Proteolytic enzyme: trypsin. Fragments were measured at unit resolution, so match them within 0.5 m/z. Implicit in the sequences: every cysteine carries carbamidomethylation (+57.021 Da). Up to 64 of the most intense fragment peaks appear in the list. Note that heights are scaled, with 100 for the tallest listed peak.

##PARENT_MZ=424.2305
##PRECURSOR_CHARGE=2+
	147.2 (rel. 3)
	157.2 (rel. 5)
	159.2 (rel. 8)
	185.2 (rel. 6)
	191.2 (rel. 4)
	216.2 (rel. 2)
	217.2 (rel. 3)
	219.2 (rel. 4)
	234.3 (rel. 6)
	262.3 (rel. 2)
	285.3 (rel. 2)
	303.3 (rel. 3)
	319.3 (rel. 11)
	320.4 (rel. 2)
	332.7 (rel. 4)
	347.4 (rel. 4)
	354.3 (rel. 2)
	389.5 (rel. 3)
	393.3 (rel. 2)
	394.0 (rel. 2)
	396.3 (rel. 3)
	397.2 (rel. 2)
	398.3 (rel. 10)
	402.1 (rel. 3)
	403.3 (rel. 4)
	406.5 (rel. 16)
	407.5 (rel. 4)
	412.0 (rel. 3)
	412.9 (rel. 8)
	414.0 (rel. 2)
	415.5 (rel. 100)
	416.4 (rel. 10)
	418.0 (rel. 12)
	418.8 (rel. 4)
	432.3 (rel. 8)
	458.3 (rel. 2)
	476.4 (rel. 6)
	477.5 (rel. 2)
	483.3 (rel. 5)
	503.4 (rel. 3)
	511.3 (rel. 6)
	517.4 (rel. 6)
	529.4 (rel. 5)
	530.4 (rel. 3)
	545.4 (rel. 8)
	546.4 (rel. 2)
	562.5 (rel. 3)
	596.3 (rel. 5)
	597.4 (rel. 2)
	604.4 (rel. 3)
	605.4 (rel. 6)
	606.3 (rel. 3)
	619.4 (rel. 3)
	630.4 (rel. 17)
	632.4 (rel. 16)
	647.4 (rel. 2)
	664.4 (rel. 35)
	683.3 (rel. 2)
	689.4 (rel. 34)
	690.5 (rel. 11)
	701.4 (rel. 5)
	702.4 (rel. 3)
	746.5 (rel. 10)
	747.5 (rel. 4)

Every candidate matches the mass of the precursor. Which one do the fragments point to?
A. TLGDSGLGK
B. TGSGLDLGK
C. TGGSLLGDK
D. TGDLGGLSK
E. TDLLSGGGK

Answer: C (TGGSLLGDK).

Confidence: high
Fragment matches:
147.2	y1+
159.2	b2+
216.2	b3+
262.3	y2+
285.3	b4-H2O+
319.3	y3+
398.3	b5-H2O+
415.5	precursor-H2O++
432.3	y4+
511.3	b6-H2O+
529.4	b6+
545.4	y5+
546.4	y5+ isotope
632.4	y6+
683.3	b8-H2O+
689.4	y7+
690.5	y7+ isotope
701.4	b8+
702.4	b8+ isotope
746.5	y8+
747.5	y8+ isotope